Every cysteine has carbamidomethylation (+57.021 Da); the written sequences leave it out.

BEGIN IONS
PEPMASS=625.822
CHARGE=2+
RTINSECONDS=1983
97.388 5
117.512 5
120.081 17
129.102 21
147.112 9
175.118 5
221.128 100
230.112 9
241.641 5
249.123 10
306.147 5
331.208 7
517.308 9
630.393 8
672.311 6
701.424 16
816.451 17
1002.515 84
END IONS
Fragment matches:
- 175.12: y1
- 331.21: y3
- 517.31: y5
- 630.39: y6
- 701.42: y7
- 816.45: y8
- 1002.52: y10
- 249.12: b2
- 306.15: b3
- 221.13: a2
- 120.08: imm F
Proposed sequence: TFGEDALSVGVR, almost certain, 99%
Modified residues: none
Elemental formula: C54H87N15O19
Monoisotopic mass: 1249.6303 Da
Intensity explained: 82%
Backbone bonds with an ion: 8 of 11
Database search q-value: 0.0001
Protein match: Hypoxia up-regulated protein 1 (NEZAVI_LOCUS3009, A0A9P0H3Q8)
Position in protein: 70-81
Stretches of unproven order: T1-F2, S8-V9, G10-V11

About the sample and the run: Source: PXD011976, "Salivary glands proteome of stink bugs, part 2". The sample material stems from Nezara viridula. Salivary glands from four mature females dissected, crushed and sonicated in extraction buffer; reduced, alkylated, cleaned up with a 2D Clean-Up Kit, digested in solution with trypsin; LC-MS/MS on Q Exactive Plus, positive ion mode. The sample: material: salivary glands; sex and stage: mature female; extract: soluble protein extract, trypsin digest. Proteolysis: trypsin. The instrument was Q Exactive Plus.